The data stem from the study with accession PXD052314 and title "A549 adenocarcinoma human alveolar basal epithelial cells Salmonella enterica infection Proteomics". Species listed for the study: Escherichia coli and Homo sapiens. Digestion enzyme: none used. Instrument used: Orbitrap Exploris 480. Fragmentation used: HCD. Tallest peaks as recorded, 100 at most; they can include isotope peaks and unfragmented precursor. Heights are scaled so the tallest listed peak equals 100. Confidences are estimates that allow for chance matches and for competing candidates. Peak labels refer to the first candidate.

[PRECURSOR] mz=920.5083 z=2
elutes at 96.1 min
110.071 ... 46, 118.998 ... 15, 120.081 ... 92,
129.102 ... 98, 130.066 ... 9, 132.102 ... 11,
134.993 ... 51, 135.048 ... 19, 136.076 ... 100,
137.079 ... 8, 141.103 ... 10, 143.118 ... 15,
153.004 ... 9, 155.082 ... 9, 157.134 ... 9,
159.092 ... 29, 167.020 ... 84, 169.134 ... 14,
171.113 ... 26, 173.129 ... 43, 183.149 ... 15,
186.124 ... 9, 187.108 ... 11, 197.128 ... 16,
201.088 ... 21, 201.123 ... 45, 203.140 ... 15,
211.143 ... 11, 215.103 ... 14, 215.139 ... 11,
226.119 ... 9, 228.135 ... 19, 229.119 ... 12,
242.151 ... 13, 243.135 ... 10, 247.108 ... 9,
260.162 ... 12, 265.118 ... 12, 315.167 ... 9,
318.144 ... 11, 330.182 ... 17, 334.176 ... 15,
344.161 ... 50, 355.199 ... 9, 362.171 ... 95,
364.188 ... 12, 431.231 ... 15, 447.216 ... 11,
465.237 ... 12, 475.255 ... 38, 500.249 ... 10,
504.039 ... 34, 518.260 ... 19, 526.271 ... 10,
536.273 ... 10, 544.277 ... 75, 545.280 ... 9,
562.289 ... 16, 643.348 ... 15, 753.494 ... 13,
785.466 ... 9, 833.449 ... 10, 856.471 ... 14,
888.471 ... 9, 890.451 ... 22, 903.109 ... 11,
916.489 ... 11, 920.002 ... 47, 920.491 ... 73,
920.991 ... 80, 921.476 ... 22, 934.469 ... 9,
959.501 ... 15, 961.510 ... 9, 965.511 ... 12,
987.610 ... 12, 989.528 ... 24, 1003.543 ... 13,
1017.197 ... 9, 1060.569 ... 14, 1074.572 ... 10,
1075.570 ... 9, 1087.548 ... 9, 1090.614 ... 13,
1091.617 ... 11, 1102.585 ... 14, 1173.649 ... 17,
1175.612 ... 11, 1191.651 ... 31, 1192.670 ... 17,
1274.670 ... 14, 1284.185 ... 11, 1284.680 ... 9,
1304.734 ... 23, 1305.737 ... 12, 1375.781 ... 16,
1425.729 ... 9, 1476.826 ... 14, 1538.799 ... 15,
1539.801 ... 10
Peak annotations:
  132.102 y1
  203.140 y2
  753.494 y8
  987.610 y10
  1090.614 y11
  1191.651 y12
  1304.734 y13
  1375.781 y14
  1476.826 y15
  201.123 b2
  364.188 b3
  465.237 b4
  536.273 b5
  544.277 b10++
  1425.729 b14
  1538.799 b15
  1173.649 y12-H2O
  518.260 b5-H2O
  173.129 a2
  242.151 LAG internal
  110.071 imm H
  136.076 imm Y
  137.079 imm Y 13C
  1091.617 y11 13C
  1305.737 y13 13C
  1539.801 b15 13C
Proposed peptide: SLYTALTCPHPLAGIVAL (near certain)
Modifications: none
Precursor error: +3.0 ppm
Protein's organism: Homo sapiens
Observed mass: 1839.002 Da
Order taken from the database: S1-L2, P9-H10, P11-G14